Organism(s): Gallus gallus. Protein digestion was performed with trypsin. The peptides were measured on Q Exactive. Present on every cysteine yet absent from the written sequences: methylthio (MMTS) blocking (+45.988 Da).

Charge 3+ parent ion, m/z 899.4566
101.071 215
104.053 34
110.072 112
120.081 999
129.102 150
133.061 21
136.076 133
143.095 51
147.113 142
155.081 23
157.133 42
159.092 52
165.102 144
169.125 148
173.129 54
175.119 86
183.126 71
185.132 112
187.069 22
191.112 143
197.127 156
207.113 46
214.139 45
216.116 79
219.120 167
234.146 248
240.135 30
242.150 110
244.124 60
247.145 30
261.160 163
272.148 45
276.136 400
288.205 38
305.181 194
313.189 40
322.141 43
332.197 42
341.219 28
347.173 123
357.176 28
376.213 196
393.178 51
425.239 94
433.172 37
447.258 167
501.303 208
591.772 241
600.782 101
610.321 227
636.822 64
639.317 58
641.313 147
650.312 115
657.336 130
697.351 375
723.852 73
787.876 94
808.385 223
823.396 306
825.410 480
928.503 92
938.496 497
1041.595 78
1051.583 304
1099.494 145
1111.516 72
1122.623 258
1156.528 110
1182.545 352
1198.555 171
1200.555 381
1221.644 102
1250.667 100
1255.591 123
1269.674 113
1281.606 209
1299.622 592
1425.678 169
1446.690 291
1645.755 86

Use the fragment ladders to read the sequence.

The precursor at m/z 899.4566 with charge 3+ has a neutral mass of 2695.348 Da.

y ladder (C-terminus first), start = water + proton (19.018):
y1 147.113: +128.095 = K
y2 234.146: +87.033 = S
y3 305.181: +71.035 = A
y4 376.213: +71.032 = A
y5 447.258: +71.045 = A
y6 610.321: +163.063 = Y
y7 697.351: +87.030 = S
y8 825.410: +128.059 = Q
y9 938.496: +113.086 = L/I
y10 1051.583: +113.087 = L/I
y11 1122.623: +71.040 = A
y12 1250.667: +128.044 = Q
MH+ minus the last y ion: 1445.69 = an unresolved gap

Here is the b series, read from the N-terminus and starting from a proton (1.007):
b? 332.197: +331.190 = an unresolved gap
b? 657.336: +325.139 = an unresolved gap
b? 1099.494: +442.158 = an unresolved gap
b? 1200.555: +101.061 = T
b? 1299.622: +99.067 = V
b? 1446.690: +147.068 = F

Together the steps give <gap 331.190><gap 325.139><gap 442.158>TVFQALLQSYAAASK, with each open stretch written as its mass. I and L are not distinguished.

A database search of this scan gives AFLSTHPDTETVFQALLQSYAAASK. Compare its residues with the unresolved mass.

331.190 = AFL (calculated 331.190)
325.139 = STH (calculated 325.139)
442.158 = PDTE (calculated 442.170)
Its calculated mass is 2695.349 Da, and the precursor gives 2695.348.

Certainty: high, 99%
Marked peaks: 101.071 -> Imm-Q, 110.072 -> Imm-H, 120.081 -> Imm-F, 129.102 -> y1-H2O, 136.076 -> Imm-Y, 147.113 -> y1, 234.146 -> y2, 242.150 -> internal-LQ, 247.145 -> internal-VF, 261.160 -> internal-FL, 276.136 -> internal-FQ, 305.181 -> y3, 313.189 -> internal-QAL, 322.141 -> internal-SYA, 332.197 -> b3, 347.173 -> internal-FQA, 376.213 -> y4, 393.178 -> internal-SYAA, 447.258 -> y5, 591.772 -> b11-H2O^2+, 600.782 -> b11^2+, 610.321 -> y6, 639.317 -> b6-H2O, 641.313 -> b12-H2O^2+, 650.312 -> b12^2+, 657.336 -> b6, 697.351 -> y7, 723.852 -> b13^2+, 787.876 -> b14^2+, 808.385 -> y8-NH3, 823.396 -> b15^2+, 825.410 -> y8, 938.496 -> y9, 1051.583 -> y10, 1099.494 -> b10, 1122.623 -> y11, 1182.545 -> b11-H2O, 1200.555 -> b11, 1250.667 -> y12, 1281.606 -> b12-H2O, 1299.622 -> b12, 1446.690 -> b13